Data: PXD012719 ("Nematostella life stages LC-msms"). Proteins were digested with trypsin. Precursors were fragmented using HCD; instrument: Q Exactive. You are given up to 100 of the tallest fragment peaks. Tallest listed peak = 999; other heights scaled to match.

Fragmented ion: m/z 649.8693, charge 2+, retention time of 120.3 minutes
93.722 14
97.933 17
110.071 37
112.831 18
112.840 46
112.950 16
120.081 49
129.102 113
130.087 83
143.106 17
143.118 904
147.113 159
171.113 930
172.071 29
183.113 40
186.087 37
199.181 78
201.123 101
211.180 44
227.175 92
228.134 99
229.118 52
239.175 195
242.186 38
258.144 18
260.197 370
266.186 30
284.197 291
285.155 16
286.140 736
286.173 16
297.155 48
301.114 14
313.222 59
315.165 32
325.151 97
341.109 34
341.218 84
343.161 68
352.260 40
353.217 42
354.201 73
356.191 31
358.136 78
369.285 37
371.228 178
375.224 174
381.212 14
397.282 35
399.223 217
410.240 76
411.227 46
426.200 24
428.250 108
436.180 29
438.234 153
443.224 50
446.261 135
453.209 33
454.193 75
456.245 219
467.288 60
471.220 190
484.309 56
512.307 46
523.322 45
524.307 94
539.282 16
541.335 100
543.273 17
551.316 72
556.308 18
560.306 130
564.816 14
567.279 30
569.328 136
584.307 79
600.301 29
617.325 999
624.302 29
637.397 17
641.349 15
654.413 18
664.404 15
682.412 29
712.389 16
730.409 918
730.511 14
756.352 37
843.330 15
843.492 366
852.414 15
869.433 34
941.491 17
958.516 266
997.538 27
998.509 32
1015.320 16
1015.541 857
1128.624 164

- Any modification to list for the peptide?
  No.

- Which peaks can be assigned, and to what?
  y1 at 147.11, y2 at 260.20, y3 at 375.22, y4 at 446.26, y5 at 560.31, y6 at 617.33, y7 at 730.41, y8 at 843.49, y9 at 958.52, y10 at 1015.54, y11 at 1128.62, y11++ at 564.82, b2 at 171.11, b3 at 284.20, b4 at 341.22, b5 at 456.25, b6 at 569.33, b7 at 682.41, y1-H2O at 129.10, y1-NH3 at 130.09, y2-H2O at 242.19, y4-H2O at 428.25, y5-NH3 at 543.27, y6-NH3 at 600.30, y9-NH3 at 941.49, y10-H2O at 997.54, y10-NH3 at 998.51, y11-NH3++ at 556.31, b3-H2O at 266.19, b5-H2O at 438.23, b6-H2O at 551.32, b7-H2O at 664.40, a2 at 143.12, a4 at 313.22, a6 at 541.34, internal GN at 172.07, internal NA at 186.09, internal LL-CO at 199.18, internal DI-CO at 201.12, internal LL at 227.18, internal DI at 229.12, internal LGN at 285.16, internal LGD at 286.14, internal NAD at 301.11, internal LGNA at 356.19, internal GNAD at 358.14, internal LLGD at 399.22

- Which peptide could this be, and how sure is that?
  GLLGDILGNADLK 99%

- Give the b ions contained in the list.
  b2, b3, b4, b5, b6 and b7.

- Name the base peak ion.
  The ion at m/z 617.325 is y6, corresponding to the last 6 residues (GNADLK), charge 1+.

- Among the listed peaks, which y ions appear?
  y1, y2, y3, y4, y5, y6, y7, y8, y9, y10 and y11.

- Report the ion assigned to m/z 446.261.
  Assignment for m/z 446.261: y4, i.e. the last 4 residues (ADLK), charge 1+.